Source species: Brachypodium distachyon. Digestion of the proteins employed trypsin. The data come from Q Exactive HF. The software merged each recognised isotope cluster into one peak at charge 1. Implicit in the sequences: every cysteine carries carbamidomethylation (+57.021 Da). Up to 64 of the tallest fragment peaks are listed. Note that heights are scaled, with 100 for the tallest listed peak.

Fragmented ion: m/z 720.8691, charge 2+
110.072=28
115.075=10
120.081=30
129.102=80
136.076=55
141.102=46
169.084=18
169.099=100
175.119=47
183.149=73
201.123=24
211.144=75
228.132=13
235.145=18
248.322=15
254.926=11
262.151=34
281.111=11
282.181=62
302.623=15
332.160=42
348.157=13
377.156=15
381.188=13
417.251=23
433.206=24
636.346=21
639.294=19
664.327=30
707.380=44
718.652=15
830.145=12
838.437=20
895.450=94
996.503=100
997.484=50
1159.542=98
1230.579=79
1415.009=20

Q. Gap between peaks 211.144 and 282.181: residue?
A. Observed 71.037, residue mass 71.037, matched to alanine (A).

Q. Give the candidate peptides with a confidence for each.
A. {"LPAYTGMAQFVSR": "firm"}

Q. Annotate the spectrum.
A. 120.081 -> imm(F), 136.076 -> imm(Y), 141.102 -> internal-PA-CO, 169.099 -> internal-PA, 175.119 -> y1, 183.149 -> a2, 211.144 -> b2, 262.151 -> y2, 282.181 -> b3, 332.160 -> internal-PAY, 433.206 -> internal-PAYT, 636.346 -> y5, 664.327 -> y12++, 707.380 -> y6, 838.437 -> y7, 895.450 -> y8, 996.503 -> y9, 1159.542 -> y10, 1230.579 -> y11

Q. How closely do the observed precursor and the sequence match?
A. The error is +0.4 ppm, given a calculated m/z of 720.8688.

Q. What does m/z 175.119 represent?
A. Ion: y1. m/z: 175.119. Corresponds to the last residue (R), charge 1+.

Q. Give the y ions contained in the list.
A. y1, y2, y5, y6, y7, y8, y9, y10, y11 and y12.